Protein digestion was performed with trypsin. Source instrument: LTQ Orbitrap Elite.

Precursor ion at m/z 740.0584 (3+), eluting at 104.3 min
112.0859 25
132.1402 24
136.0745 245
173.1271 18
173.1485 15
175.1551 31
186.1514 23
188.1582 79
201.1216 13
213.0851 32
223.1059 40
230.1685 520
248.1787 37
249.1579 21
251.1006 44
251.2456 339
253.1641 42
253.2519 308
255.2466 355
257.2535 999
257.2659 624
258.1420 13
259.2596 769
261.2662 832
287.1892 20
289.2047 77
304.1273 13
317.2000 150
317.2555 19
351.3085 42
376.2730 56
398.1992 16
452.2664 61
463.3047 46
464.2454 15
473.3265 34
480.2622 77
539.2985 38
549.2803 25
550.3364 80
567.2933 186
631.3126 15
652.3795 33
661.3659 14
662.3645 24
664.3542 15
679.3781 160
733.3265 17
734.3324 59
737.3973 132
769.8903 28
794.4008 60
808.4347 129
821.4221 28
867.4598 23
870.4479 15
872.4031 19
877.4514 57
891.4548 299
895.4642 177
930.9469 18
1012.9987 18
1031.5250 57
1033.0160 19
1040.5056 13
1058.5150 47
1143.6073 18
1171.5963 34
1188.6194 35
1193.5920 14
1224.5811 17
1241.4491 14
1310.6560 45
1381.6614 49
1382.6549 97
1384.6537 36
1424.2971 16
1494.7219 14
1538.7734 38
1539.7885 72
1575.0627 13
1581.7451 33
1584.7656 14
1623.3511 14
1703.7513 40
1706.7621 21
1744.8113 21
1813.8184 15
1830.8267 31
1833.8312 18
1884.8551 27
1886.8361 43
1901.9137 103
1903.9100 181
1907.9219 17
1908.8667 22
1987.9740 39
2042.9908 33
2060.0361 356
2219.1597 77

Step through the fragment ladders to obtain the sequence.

Neutral mass 2217.153 Da (precursor m/z 740.0584, 3+).

The y series goes from the C-terminus, and its starting value is water plus a proton (19.018):
y1 376.2730: +357.2552 = K(+229.16)
y2 463.3047: +87.0317 = S
y3 550.3364: +87.0317 = S
y4 679.3781: +129.0417 = E
y5 794.4008: +115.0227 = D
y6 891.4548: +97.0540 = P
MH+ exceeds the last y ion by 1326.71, corresponding to residues left unassigned

Series: b; read from: N-terminus; start: a proton (1.007):
b1 317.2000: +316.1927 = S with the terminal +229.16
b2 480.2622: +163.0622 = Y
b3 567.2933: +87.0311 = S
b5 737.3973: +170.1040 = a gap (could be A + V, or G + L/I, in either order)
b6 808.4347: +71.0374 = A
b7 895.4642: +87.0295 = S
b ion 1539.7885: +644.3243 = residues left unassigned

Across the two ladders, b 895.4642 to the complement of y 891.4548: 432.25 = residues left unassigned

Together the steps give [TMT6plex]-SYS<170.1040>AS<432.25>PDESSK[TMT6plex], with each open stretch written as its mass.

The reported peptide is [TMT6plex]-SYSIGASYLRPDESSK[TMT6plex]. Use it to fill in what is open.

170.1040 = IG (calculated 170.106)
432.25 = YLR (calculated 432.249)
The peptide's calculated mass is 2217.168 Da.

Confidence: 99%
Matched peaks:
* 376.27 = y(1)
* 463.30 = y(2)
* 550.34 = y(3)
* 679.38 = y(4)
* 794.40 = y(5)
* 891.45 = y(6)
* 317.20 = b(1)
* 480.26 = b(2)
* 567.29 = b(3)
* 737.40 = b(5)
* 808.43 = b(6)
* 895.46 = b(7)
* 664.35 = b(10)^2
* 1539.79 = b(12)
* 661.37 = y(4)-H2O
* 1143.61 = y(8)-NH3
* 549.28 = b(3)-H2O
* 877.45 = b(7)-H2O
* 289.20 = a(1)
* 452.27 = a(2)
* 539.30 = a(3)
* 258.14 = internal SIG
* 112.09 = Imm-R-NH3
* 136.07 = Imm-Y
* 230.17 = cleaved tag